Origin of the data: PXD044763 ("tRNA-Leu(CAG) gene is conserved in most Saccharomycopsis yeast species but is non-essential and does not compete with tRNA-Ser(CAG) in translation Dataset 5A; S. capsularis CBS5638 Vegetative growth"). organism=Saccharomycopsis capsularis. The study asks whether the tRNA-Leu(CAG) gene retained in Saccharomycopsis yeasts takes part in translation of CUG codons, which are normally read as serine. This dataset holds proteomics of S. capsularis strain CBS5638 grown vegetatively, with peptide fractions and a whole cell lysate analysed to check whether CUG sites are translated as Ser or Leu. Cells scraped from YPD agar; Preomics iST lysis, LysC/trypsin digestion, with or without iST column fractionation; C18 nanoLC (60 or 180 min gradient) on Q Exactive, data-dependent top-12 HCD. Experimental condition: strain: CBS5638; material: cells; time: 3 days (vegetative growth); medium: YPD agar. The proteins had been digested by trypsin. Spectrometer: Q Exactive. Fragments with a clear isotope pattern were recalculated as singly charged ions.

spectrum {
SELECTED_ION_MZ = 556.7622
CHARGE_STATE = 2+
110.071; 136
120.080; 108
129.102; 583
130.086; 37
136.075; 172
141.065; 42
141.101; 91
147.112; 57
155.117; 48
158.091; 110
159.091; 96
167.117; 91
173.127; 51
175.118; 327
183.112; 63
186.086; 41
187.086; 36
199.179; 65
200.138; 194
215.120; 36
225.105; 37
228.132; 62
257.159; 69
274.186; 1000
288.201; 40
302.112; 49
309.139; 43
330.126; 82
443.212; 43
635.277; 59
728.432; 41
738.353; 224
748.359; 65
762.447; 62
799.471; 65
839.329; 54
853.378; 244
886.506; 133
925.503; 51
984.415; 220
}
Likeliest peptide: KMDWYDVR (high, 99%)
Mods: none
Calculated monoisotopic mass: 1111.5121 Da
Intensity explained: 51%
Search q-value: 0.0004
Source protein: ATP-dependent 6-phosphofructokinase (DASC09_060710, A0AAV5QVX4)
Neutral mass: 1111.510 Da
Ions assigned:
136.075 Y immonium
158.091 y1-NH3+
159.091 W immonium
175.118 y1+
257.159 y2-NH3+
274.186 y2+
302.112 internal DW
738.353 y5+
839.329 b6+
853.378 y6+
984.415 y7+